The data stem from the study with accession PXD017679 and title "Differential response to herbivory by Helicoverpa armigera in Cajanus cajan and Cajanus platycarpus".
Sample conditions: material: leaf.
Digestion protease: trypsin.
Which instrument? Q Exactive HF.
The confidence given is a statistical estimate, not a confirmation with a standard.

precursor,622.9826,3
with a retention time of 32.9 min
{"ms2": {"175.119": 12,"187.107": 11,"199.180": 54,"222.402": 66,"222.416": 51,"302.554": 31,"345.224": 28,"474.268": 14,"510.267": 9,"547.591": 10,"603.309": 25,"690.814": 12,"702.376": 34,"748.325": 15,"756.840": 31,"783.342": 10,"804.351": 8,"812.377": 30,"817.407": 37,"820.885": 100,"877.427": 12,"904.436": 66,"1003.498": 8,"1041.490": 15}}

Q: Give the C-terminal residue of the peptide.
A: Arginine (R)

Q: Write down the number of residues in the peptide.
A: 16 residues.

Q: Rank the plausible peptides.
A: LIKDQNNHSDVEEGIR
Posterior probability: 99%
Could also be: none

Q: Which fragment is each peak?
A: y14²⁺ = 820.885, y8 = 904.436, a2 = 199.180, y7 = 817.407, y6 = 702.376, y13²⁺ = 756.840, y14-NH3²⁺ = 812.377, y3 = 345.224, y5 = 603.309, y13-NH3²⁺ = 748.325, y9 = 1041.490, y4 = 474.268, y15²⁺ = 877.427, y1 = 175.119, y12-NH3²⁺ = 690.814, y14³⁺ = 547.591